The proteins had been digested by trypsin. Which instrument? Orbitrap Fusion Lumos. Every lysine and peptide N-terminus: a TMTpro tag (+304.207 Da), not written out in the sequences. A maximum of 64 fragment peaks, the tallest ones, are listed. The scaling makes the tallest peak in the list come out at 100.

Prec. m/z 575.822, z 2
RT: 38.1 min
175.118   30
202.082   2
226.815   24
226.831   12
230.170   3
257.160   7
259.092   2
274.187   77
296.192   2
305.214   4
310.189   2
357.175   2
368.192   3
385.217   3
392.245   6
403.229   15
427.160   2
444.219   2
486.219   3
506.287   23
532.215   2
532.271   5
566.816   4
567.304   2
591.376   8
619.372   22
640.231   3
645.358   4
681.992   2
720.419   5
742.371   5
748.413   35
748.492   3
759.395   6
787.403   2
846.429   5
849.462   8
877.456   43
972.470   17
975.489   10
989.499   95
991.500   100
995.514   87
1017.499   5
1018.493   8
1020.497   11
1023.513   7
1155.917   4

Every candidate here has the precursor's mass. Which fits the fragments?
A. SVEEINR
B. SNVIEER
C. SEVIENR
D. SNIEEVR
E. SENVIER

The answer is D.

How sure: high, 99%
Interpreted peaks: 175.12 -> y1+, 257.16 -> y2-NH3+, 259.09 -> int EE, 274.19 -> y2+, 305.21 -> whole tag, 357.18 -> int NIE, 385.22 -> y3-H2O+, 392.25 -> b1+, 403.23 -> y3+, 486.22 -> int NIEE, 506.29 -> b2+, 532.27 -> y4+, 566.82 -> precursor-H2O++, 567.30 -> precursor-NH3++, 591.38 -> a3+, 619.37 -> b3+, 645.36 -> y5+, 720.42 -> a4+, 742.37 -> y6-NH3+, 748.41 -> b4+, 759.40 -> y6+, 849.46 -> a5+, 877.46 -> b5+